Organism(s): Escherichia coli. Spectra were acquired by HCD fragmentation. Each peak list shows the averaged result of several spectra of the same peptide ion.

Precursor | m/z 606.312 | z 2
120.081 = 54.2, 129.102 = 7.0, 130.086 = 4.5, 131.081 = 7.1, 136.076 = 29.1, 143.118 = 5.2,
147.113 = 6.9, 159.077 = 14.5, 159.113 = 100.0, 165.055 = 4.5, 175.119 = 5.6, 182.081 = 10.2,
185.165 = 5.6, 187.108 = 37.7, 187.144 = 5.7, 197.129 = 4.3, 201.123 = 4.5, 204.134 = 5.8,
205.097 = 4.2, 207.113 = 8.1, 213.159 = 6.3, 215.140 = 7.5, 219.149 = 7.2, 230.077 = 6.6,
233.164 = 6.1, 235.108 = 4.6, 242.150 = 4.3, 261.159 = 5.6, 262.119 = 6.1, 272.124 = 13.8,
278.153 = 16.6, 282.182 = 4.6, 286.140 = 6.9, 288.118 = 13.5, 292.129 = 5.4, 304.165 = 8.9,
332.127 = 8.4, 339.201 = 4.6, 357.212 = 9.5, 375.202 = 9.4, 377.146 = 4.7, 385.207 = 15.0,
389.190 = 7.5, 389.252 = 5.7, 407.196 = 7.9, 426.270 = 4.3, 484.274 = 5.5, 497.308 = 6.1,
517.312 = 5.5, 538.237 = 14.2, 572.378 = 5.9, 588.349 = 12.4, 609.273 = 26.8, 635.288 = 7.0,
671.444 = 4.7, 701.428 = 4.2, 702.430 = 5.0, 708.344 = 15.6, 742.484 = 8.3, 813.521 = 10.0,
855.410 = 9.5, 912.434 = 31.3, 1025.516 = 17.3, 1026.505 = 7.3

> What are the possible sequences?
SVLGFVAMEMK (high, 99%)

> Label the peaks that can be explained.
147.113	y1 +K
278.153	y2 +M
407.196	y3 +E
538.237	y4 +M
609.273	y5 +A
708.344	y6 +V
855.410	y7 +F
912.434	y8 +G
1025.516	y9 +L
187.108	b2 +SV
357.212	b4 +LG
129.102	y1-H2O
130.086	y1-NH3
389.190	y3-H2O
282.182	b3-H2O
339.201	b4-H2O
159.113	a2
185.165	VL-CO internal
205.097	GF internal
213.159	VL internal
304.165	GFV internal
332.127	AME internal
375.202	GFVA internal
120.081	imm(F)
1026.505	y9 isotope

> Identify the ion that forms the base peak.
It is a2 at m/z 159.113: the first 2 residues (SV), charge 1+, minus CO.

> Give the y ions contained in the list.
y1, y2, y3, y4, y5, y6, y7, y8 and y9.

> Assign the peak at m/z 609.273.
m/z 609.273 corresponds to y5, i.e. the last 5 residues (AMEMK), charge 1+.

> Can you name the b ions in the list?
b2 and b4.